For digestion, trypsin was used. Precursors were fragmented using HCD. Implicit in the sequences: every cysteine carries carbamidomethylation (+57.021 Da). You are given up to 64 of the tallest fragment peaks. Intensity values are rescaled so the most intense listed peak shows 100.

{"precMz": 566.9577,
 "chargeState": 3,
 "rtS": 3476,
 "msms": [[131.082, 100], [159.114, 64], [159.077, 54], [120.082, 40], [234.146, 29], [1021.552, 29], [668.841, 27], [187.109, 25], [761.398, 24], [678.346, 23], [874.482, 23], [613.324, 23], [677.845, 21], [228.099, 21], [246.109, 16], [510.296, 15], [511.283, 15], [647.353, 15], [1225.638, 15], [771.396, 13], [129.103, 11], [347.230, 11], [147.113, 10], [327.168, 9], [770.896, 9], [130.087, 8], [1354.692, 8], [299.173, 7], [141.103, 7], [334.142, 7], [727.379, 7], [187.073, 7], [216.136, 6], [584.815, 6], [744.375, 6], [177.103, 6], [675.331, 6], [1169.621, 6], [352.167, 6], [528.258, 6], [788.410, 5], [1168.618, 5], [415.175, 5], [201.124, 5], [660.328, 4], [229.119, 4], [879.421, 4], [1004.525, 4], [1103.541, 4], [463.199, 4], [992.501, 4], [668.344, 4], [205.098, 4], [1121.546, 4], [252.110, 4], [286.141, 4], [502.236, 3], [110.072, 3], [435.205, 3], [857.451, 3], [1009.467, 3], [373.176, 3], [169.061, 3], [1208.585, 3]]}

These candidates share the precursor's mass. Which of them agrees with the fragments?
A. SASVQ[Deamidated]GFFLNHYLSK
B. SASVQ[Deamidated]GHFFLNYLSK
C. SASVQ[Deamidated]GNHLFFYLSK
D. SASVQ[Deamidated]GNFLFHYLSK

Candidate A, SASVQ[Deamidated]GFFLNHYLSK.

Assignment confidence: very high
Annotation: 110.072 -> immonium H, 120.082 -> immonium F, 129.103 -> y1-H2O+, 130.087 -> y1-NH3+, 131.082 -> a2+, 147.113 -> y1+, 159.077 -> b2+, 159.114 -> SV-CO internal, 177.103 -> GF-CO internal, 187.073 -> Q[Deamidated]G internal, 187.109 -> SV internal, 201.124 -> LS internal, 205.098 -> GF internal, 216.136 -> y2-H2O+, 228.099 -> b3-H2O+, 229.119 -> VQ[Deamidated] internal, 234.146 -> y2+, 246.109 -> b3+, 252.110 -> NH internal, 286.141 -> VQ[Deamidated]G internal, 327.168 -> b4-H2O+, 334.142 -> Q[Deamidated]GF internal, 347.230 -> y3+, 352.167 -> GFF internal, 373.176 -> SVQ[Deamidated]G internal, 415.175 -> NHY internal, 510.296 -> y4+, 511.283 -> y8++, 528.258 -> LNHY internal, 584.815 -> y9++, 613.324 -> y10++, 647.353 -> y5+, 668.841 -> y11-H2O++, 677.845 -> y11++, 678.346 -> y11++ M+1, 727.379 -> y12++, 744.375 -> y6-NH3+, 761.398 -> y6+, 770.896 -> y13++, 771.396 -> y13++ M+1, 857.451 -> y7-NH3+, 874.482 -> y7+, 1004.525 -> y8-NH3+, 1021.552 -> y8+, 1168.618 -> y9+, 1169.621 -> y9+ M+1, 1225.638 -> y10+, 1354.692 -> y11+